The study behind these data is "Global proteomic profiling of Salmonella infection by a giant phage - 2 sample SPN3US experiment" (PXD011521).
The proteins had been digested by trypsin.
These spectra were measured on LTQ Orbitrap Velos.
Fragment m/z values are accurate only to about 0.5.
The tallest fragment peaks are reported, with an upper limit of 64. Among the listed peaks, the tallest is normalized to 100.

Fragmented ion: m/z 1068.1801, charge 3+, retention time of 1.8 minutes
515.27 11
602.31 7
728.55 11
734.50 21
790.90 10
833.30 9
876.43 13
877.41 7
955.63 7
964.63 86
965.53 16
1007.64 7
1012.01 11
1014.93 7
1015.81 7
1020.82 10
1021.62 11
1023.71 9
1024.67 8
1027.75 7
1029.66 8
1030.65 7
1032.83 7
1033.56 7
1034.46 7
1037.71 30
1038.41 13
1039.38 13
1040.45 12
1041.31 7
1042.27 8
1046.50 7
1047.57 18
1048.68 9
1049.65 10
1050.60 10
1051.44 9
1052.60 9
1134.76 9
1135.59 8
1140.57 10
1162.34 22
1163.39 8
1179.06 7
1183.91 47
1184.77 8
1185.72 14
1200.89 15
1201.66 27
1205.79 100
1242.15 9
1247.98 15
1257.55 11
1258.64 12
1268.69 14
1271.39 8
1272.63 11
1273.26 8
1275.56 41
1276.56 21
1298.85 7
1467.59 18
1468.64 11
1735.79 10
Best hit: EQEGYLLTLDIPSYLPVMTYC[+57.0215]DNQALR (almost certain, 99%)
Chemical formula: C142H220N34O46S2 | Explained intensity: 43% | Cleavages seen: 11 of 26 | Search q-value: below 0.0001 | Measured neutral mass: 3201.518 Da | Order taken from the database: E1-Y5, T8-L9, P12-Y14, P16-V17, T19-Y20, C21-R27
Peak identities: 876.43 -> y7; 1140.57 -> y9; 1271.39 -> y10; 1467.59 -> y12; 734.50 -> y12^2; 790.90 -> y13^2; 964.63 -> y16^2; 1020.82 -> y17^2; 1185.72 -> y20^2; 1242.15 -> y21^2; 1298.85 -> y22^2; 833.30 -> b7; 1047.57 -> b9; 1162.34 -> b10; 1275.56 -> b11; 1735.79 -> b15; 955.63 -> y16-18^2; 1012.01 -> y17-18^2; 1257.55 -> b11-18; 1258.64 -> b11-17; 877.41 -> y7 iso1; 1048.68 -> b9 iso1; 1163.39 -> b10 iso1; 1276.56 -> b11 iso1; 1468.64 -> y12 iso1